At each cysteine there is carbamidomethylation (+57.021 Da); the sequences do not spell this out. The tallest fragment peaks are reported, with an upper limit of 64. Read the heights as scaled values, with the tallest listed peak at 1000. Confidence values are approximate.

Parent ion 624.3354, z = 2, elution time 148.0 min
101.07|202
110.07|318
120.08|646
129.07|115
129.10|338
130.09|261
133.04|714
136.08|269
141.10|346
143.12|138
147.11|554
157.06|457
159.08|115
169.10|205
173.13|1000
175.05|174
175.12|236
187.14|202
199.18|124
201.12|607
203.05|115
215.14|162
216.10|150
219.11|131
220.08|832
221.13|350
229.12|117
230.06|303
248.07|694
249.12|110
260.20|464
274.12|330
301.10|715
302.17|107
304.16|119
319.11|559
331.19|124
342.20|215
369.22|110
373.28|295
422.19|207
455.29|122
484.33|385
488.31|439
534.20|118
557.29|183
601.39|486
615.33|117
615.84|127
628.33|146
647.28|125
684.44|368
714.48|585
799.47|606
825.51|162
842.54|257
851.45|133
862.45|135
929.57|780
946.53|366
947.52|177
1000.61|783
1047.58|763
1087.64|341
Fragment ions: 147.11 [y1], 260.20 [y2], 373.28 [y3], 488.31 [y4], 601.39 [y5], 714.48 [y6], 842.54 [y7], 929.57 [y8], 1000.61 [y9], 1087.64 [y10], 248.07 [b2], 319.11 [b3], 534.20 [b5], 647.28 [b6], 129.10 [y1-H2O], 130.09 [y1-NH3], 825.51 [y7-NH3], 230.06 [b2-H2O], 301.10 [b3-H2O], 133.04 [a1], 220.08 [a2], 615.33 [parent-H2O²⁺], 159.08 [internal SA], 201.12 [internal ID-CO], 216.10 [internal SQ], 229.12 [internal ID], 342.20 [internal IID], 455.29 [internal IIDI], 101.07 [immonium Q], 615.84 [parent-H2O²⁺+i]
Leading candidate: CSASQIIDILK [0.99]
Formula: C53H94N14O18S; Mass error: -2.3 ppm; Bonds covered: 10 of 10; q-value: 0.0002; Neutral mass: 1246.656 Da

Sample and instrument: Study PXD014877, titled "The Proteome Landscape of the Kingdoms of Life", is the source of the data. Recorded for this sample: organism: Gallus gallus; fraction: high-pH fraction 7. The proteins were cleaved with trypsin. MS/MS on Q Exactive, fragmentation by HCD.